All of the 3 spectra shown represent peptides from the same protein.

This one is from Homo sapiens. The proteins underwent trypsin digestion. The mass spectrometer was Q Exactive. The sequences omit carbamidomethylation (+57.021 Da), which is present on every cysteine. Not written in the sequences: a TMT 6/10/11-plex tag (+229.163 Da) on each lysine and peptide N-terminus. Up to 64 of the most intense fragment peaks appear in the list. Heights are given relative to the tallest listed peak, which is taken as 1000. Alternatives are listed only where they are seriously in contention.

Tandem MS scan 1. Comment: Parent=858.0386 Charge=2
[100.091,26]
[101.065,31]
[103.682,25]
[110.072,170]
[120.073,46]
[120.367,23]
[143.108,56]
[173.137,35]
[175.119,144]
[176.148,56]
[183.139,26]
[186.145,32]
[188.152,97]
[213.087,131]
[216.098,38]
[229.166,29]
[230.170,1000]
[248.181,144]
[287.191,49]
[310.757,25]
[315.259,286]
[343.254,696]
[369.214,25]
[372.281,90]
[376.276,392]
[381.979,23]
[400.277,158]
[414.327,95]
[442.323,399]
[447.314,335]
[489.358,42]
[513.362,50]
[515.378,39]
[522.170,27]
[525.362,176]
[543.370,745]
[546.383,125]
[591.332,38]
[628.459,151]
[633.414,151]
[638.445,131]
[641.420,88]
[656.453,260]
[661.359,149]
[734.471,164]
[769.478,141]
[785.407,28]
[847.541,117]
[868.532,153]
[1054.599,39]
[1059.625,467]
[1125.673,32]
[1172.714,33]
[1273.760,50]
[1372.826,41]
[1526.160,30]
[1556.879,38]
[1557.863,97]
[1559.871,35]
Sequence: LVTLPDITSVAK
Match probability: 0.99
Assignments: 230.170 [whole tag], 543.370 [b3], 343.254 [b1], 1059.625 [y8], 442.323 [b2], 376.276 [y1], 447.314 [y2], 315.259 [a1], 656.453 [b4], 525.362 [b3-H2O], 734.471 [y5], 868.532 [b6], 633.414 [y4], 628.459 [a4], 213.087 [internal PD], 638.445 [b4-H2O], 546.383 [y3], 847.541 [y6], 414.327 [a2], 1273.760 [y10], 1372.826 [y11], 515.378 [a3], 1172.714 [y9]

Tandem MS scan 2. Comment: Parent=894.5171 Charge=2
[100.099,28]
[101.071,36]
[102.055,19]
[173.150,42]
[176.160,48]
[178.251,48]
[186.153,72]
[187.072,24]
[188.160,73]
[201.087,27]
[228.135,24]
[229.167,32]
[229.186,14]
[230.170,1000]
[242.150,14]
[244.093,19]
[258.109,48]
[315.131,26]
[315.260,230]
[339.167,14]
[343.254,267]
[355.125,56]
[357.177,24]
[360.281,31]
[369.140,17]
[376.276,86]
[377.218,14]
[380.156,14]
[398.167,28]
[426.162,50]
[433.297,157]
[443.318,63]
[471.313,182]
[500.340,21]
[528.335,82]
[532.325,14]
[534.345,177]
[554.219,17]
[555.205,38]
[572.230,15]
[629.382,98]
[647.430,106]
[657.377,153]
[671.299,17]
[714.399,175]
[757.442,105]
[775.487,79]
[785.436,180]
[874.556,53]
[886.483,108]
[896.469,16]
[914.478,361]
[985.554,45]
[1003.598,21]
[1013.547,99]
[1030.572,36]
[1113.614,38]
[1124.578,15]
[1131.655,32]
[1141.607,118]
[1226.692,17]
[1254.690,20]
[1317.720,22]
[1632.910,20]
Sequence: LQGEGAEVQLTGK
Match probability: 0.99
Assignments: 230.170 [whole tag], 914.478 [b7], 343.254 [b1], 315.260 [a1], 471.313 [b2], 785.436 [b6], 534.345 [y3], 714.399 [b5], 433.297 [y2], 657.377 [b4], 1141.607 [b9], 886.483 [a7], 647.430 [y4], 757.442 [a6], 1013.547 [b8], 629.382 [a4], 376.276 [y1], 528.335 [b3], 775.487 [y5], 443.318 [a2], 874.556 [y6], 258.109 [internal EGA], 985.554 [a8], 1113.614 [a9], 101.071 [imm. Q], 1131.655 [y9], 201.087 [internal AE], 315.131 [internal QGE], 357.177 [internal EVQ], 228.135 [internal VQ], 187.072 [internal GE], 1317.720 [y11], 1003.598 [y7], 500.340 [a3], 1254.690 [b10], 102.055 [imm. E], 244.093 [internal GEG], 1226.692 [a10], 896.469 [b7-H2O], 1124.578 [b9-NH3], 339.167 [internal EVQ-H2O], 242.150 [internal QL]

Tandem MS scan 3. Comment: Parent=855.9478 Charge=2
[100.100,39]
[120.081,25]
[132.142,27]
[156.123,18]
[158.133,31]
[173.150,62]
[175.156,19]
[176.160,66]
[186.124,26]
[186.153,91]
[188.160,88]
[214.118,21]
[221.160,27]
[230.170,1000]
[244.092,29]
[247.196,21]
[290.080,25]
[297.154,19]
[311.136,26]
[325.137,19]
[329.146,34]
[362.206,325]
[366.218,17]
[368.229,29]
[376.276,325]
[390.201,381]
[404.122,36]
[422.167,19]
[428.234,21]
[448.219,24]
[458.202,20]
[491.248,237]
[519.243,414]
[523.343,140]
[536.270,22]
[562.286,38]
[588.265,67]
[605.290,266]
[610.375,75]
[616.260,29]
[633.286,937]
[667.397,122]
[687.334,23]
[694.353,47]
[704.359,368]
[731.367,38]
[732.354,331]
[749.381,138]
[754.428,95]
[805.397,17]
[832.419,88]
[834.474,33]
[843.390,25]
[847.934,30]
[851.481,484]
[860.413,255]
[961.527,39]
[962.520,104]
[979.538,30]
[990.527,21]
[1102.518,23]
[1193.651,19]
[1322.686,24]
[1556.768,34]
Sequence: CENVQPSGSFK
Match probability: 0.99
Assignments: 230.170 [whole tag], 633.286 [b3], 851.481 [y6], 519.243 [b2], 390.201 [b1], 704.359 [a4], 732.354 [b4], 362.206 [a1], 376.276 [y1], 605.290 [a3], 860.413 [b5], 491.248 [a2], 523.343 [y2], 667.397 [y4], 962.520 [y7-NH3], 754.428 [y5], 832.419 [a5], 610.375 [y3], 961.527 [y7-H2O], 329.146 [internal PSGS], 979.538 [y7], 616.260 [b3-NH3], 244.092 [internal EN], 186.124 [internal NV-CO], 843.390 [b5-NH3], 120.081 [imm. F], 214.118 [internal NV]

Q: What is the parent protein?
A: Serine dehydratase-like (SDSL, Q96GA7).

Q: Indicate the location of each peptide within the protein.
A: CENVQPSGSFK (38-48), LQGEGAEVQLTGK (106-118), LVTLPDITSVAK (216-227).

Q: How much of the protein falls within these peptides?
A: 36 of the 329 residues, or 11%.